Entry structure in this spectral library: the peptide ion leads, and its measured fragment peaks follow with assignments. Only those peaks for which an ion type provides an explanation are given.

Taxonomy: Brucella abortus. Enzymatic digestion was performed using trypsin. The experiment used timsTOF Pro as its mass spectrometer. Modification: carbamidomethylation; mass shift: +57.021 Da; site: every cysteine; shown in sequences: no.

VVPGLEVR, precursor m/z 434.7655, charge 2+
-----
    268.166|6 <int. PGL>
    274.187|9 <y2>
    385.228|4 <y7²⁺>
    397.206|15 <int. PGLE>
    403.228|8 <y3>
    496.277|2 <int. PGLEV>
    516.313|17 <y4>
    556.313|4 <y5-NH3>
    573.338|92 <y5>
    670.391|100 <y6>
-----
Probability: 0.99

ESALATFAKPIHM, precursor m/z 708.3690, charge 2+
-----
    270.107|8 <b3-H2O>
    287.116|9 <y2>
    373.210|5 <a4>
    401.207|4 <b4>
    444.246|4 <a5>
    472.239|12 <b5>
    497.257|13 <y4>
    564.821|3 <y10²⁺>
    591.330|3 <y11-H2O²⁺>
    600.326|6 <y11²⁺>
    643.839|3 <y12²⁺>
    696.389|10 <y6>
    699.370|11 <precursor-H2O²⁺>
    702.346|4 <b7-H2O>
    773.388|3 <b8-H2O>
    843.456|16 <y7>
    944.502|8 <y8>
    1015.555|3 <y9>
    1016.538|4 <b10>
    1415.738|100 <precursor>
-----
Probability: 0.99